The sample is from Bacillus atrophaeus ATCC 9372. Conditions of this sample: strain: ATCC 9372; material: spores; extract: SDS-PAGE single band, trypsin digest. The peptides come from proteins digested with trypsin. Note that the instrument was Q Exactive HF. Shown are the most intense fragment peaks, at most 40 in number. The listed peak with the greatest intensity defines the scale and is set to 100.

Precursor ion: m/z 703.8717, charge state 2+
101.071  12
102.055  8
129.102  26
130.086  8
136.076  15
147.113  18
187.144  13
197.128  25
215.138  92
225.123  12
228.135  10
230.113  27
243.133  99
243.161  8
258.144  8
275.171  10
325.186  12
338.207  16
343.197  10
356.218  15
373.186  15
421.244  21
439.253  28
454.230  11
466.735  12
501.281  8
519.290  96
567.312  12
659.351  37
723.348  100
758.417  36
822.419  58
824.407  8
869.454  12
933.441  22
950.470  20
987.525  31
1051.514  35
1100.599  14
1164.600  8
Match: ELLTQVGM[+15.9949]PFQK
Confidence in the match: 99%
PTMs: oxidation on M8 | Formula: C63H103N15O19S | Precursor error: +0.9 ppm | Share of listed intensity explained: 87% | Cleavages seen: 8 of 11 | From protein: Large ribosomal subunit protein uL5 (rplE, A0ABM5M3M0) | Observed mass: 1405.729 Da
Marked peaks: 101.071 -> imm. Q; 102.055 -> a1; 129.102 -> y1-18; 130.086 -> y1-17; 147.113 -> y1; 215.138 -> a2; 225.123 -> b2-18; 228.135 -> int(QV); 230.113 -> int(TQ); 243.133 -> b2; 258.144 -> y2-17; 275.171 -> y2; 325.186 -> int(LTQ-18); 338.207 -> b3-18; 343.197 -> int(LTQ); 356.218 -> b3; 373.186 -> int(PFQ); 439.253 -> b4-18; 501.281 -> y4-18; 519.290 -> y4; 567.312 -> b5-18; 659.351 -> y6-64; 723.348 -> y6; 758.417 -> y7-64; 822.419 -> y7; 933.441 -> y8-17; 950.470 -> y8; 987.525 -> y9-64; 1051.514 -> y9; 1164.600 -> y10